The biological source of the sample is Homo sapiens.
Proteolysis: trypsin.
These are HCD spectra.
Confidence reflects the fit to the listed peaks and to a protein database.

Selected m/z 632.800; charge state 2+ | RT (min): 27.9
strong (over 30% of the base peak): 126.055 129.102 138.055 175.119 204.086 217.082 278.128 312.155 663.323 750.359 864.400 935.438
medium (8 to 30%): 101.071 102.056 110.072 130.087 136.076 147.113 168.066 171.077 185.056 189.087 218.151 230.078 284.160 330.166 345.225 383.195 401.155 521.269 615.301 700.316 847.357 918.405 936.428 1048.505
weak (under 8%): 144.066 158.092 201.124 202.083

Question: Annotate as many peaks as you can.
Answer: 158.092 = y_1-NH3 | 175.119 = y_1 | 189.087 = a_2 | 202.083 = NS internal | 217.082 = b_2 | 312.155 = b_3-H2O | 330.166 = b_3 | 345.225 = y_3 | 383.195 = b_4-H2O | 663.323 = y_6 | 750.359 = y_7 | 864.400 = y_8 | 918.405 = y_9-NH3 | 935.438 = y_9

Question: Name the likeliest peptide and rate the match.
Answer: N[Deamidated]TLANSC[Carbamidomethyl]GTGIR
Probability: 0.99
Next best: n/a